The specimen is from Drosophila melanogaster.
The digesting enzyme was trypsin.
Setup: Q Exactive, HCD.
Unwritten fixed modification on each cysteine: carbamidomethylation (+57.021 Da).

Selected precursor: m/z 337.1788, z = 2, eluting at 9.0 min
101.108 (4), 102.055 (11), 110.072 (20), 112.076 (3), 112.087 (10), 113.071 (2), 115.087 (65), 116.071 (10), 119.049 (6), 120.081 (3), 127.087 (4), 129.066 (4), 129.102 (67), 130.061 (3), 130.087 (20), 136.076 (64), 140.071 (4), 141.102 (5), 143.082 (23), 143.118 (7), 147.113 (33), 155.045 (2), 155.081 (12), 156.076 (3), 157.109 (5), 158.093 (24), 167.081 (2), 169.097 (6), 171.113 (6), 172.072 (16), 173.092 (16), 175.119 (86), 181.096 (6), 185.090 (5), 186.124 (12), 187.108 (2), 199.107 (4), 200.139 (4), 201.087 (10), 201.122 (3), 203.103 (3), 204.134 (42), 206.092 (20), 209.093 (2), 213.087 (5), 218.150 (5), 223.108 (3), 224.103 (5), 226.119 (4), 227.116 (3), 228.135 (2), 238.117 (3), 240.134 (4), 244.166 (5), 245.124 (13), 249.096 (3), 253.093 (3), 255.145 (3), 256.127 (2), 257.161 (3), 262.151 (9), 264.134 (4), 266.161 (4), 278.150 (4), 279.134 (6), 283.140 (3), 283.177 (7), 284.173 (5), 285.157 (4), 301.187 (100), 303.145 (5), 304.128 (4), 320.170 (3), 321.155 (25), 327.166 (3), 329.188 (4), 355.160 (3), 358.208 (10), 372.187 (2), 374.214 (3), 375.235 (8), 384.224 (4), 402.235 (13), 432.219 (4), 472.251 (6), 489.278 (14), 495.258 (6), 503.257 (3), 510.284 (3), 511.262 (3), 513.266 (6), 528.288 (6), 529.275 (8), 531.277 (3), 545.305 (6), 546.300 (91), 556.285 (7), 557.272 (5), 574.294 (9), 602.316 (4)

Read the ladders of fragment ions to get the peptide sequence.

Precursor at m/z 337.1788 and 2+, hence neutral mass 672.343 Da.

Here is the y series, read from the C-terminus and starting from water plus a proton (19.018):
y1 147.113: +128.095 = K
y2 204.134: +57.021 = G
y3 301.187: +97.053 = P
y4 402.235: +101.048 = T
y5 531.277: +129.042 = E
y6 602.316: +71.039 = A
Delta mass, final y ion to intact peptide (MH+): 71.03 = A

The peptide assignment is AAETPGK, for which the calculated mass is 672.344 Da.

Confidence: 99%
Identified fragments: {"imm K": 101.108, "imm E": 102.055, "a(2)": 115.087, "y(1)-18": 129.102, "y(1)-17": 130.087, "b(2)": 143.082, "y(1)": 147.113, "y(2)-18": 186.124, "y(2)-17": 187.108, "y(2)": 204.134, "int TPG-18": 238.117, "int TPG": 256.127, "y(3)-18": 283.177, "y(3)": 301.187, "b(4)-18": 355.160, "y(4)-18": 384.224, "y(4)": 402.235, "y(5)-18": 513.266, "y(5)": 531.277, "y(6)": 602.316}